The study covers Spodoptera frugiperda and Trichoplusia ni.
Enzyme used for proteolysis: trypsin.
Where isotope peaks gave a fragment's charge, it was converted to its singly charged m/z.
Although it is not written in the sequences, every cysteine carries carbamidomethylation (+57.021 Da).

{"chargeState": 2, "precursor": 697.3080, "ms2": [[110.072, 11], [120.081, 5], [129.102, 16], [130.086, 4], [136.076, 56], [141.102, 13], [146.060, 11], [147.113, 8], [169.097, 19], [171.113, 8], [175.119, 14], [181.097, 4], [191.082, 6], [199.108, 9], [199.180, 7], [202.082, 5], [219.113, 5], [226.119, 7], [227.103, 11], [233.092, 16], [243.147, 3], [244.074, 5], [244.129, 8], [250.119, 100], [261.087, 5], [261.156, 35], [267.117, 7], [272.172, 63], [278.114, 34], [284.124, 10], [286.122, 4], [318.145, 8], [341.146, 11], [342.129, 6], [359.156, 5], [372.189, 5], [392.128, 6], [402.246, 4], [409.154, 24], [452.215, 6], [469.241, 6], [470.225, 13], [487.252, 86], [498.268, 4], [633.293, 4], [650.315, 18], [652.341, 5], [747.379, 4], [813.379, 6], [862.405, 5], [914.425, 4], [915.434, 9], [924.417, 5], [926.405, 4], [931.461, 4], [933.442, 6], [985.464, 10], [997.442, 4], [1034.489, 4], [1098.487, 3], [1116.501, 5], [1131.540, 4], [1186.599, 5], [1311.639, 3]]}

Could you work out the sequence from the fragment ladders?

The neutral mass of the precursor (m/z 697.3080, 2+) is 1392.601 Da.

y series, C-terminal end first, starting from the mass of water plus a proton (19.018):
y1 147.113: +128.095 = K
y2 261.156: +114.043 = N
y4 487.252: +226.096 = possibly E + P (order not shown)
y5 650.315: +163.063 = Y
y6 813.379: +163.064 = Y
y7 914.425: +101.046 = T
y8 985.464: +71.039 = A
y9 1116.501: +131.037 = M
From the last y ion to the whole peptide (MH+): 277.11 = possibly N + Y (order not shown)

Beginning at a proton (1.007), read the b ions from the N-terminus:
b2 278.114: +277.107 = possibly N + Y (order not shown)
b3 409.154: +131.040 = M

Reading, N- to C-terminus: [277.107 Da]MATYY[226.096 Da]NK (unresolved stretches are given as masses).

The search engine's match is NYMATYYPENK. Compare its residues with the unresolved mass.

The gap of 277.107 is NY, calculated 277.106.
The gap of 226.096 is PE, calculated 226.095.
Peptide mass: 1392.602 Da (calculated).

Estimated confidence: 0.99
Interpreted peaks:
250.119 a2
487.252 y4
136.076 immonium Y
261.156 y2
278.114 b2
409.154 b3
650.315 y5
129.102 y1-18
470.225 y4-17
341.146 PEN internal
227.103 PE internal
985.464 y8
199.108 PE-28 internal
244.129 y2-17
147.113 y1
392.128 b3-17
469.241 y4-18
813.379 y6
1116.501 y9
261.087 b2-17
372.189 y3-18
914.425 y7
130.086 y1-17
633.293 y5-17
1098.487 y9-18
243.147 y2-18